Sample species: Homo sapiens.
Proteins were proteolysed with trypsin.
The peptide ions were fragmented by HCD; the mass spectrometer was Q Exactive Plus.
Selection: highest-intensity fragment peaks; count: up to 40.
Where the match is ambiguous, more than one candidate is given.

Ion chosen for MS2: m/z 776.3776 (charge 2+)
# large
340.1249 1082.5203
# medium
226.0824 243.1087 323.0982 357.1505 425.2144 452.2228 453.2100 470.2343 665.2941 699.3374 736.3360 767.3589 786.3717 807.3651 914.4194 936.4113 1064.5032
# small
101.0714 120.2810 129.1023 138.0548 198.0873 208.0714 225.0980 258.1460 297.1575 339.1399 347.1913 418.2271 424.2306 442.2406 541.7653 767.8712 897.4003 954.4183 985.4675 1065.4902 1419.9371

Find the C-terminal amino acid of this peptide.
It is lysine (K).

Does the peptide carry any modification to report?
None to report.

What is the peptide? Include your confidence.
QNNLPAQSGSHAAEK, very strong

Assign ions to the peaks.
347.19 y3 +AEK, 418.23 y4 +A, 699.34 y7 +GSH, 786.37 y8 +S, 985.47 y10 +AQ, 1082.52 y11 +P, 541.77 y11^2, 243.11 b2 +QN, 357.15 b3 +N, 470.23 b4 +L, 129.10 y1-H2O, 258.15 y2-H2O, 897.40 y9-NH3, 1064.50 y11-H2O, 1065.49 y11-NH3, 225.10 b2-H2O, 226.08 b2-NH3, 339.14 b3-H2O, 340.12 b3-NH3, 452.22 b4-H2O, 453.21 b4-NH3, 101.07 a1, 442.24 a4, 297.16 internal PAQ

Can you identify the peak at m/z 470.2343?
m/z: 470.2343 | Ion: b4 | Description: the first 4 residues (QNNL), charge 1+